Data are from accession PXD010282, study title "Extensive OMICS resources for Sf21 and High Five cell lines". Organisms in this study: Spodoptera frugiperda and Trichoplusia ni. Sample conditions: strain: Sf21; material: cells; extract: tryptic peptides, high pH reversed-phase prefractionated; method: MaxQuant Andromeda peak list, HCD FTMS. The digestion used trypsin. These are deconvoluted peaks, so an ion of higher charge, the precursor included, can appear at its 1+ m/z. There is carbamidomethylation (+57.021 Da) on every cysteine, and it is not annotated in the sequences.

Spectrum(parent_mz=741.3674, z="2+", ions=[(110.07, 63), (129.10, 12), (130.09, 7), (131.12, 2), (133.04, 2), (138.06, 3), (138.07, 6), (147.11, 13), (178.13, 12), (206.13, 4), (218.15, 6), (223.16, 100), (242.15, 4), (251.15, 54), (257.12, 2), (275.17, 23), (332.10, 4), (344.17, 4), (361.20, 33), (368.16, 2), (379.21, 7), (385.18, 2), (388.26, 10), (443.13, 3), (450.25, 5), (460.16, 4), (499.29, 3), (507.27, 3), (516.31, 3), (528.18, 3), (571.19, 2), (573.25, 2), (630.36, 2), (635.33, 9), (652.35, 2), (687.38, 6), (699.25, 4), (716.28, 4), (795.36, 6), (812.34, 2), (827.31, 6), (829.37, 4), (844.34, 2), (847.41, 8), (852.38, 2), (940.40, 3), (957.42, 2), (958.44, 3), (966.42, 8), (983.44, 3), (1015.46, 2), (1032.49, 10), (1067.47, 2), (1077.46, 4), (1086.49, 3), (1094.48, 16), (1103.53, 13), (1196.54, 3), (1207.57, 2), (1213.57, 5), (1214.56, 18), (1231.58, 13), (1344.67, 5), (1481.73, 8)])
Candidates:
* HLQAGQCGNQIGAK (50%)
* HIQAGQCGNQIGAK (50%)
Fragment ions (first sequence): {"imm. H": 110.07, "y1-H2O+": 129.10, "y1-NH3+": 130.09, "imm. C(cam)": 133.04, "y1+": 147.11, "y2+": 218.15, "a2+": 223.16, "int. LQ": 242.15, "b2+": 251.15, "int. QAG": 257.12, "y3+": 275.17, "int. CGN": 332.10, "b3-H2O+": 361.20, "b3+": 379.21, "int. QAGQ": 385.18, "y4+": 388.26, "b4+": 450.25, "int. QCGN": 460.16, "y5-NH3+": 499.29, "b5+": 507.27, "y5+": 516.31, "y6+": 630.36, "b6+": 635.33, "y7+": 687.38, "b7+": 795.36, "y8+": 847.41, "b8+": 852.38, "y9-NH3+": 958.44, "b9+": 966.42, "y10-NH3+": 1015.46, "y10+": 1032.49, "b10-NH3+": 1077.46, "y11-NH3+": 1086.49, "b10+": 1094.48, "y11+": 1103.53, "b11+": 1207.57, "y12-NH3+": 1214.56, "y12+": 1231.58, "y13+": 1344.67, "p+": 1481.73}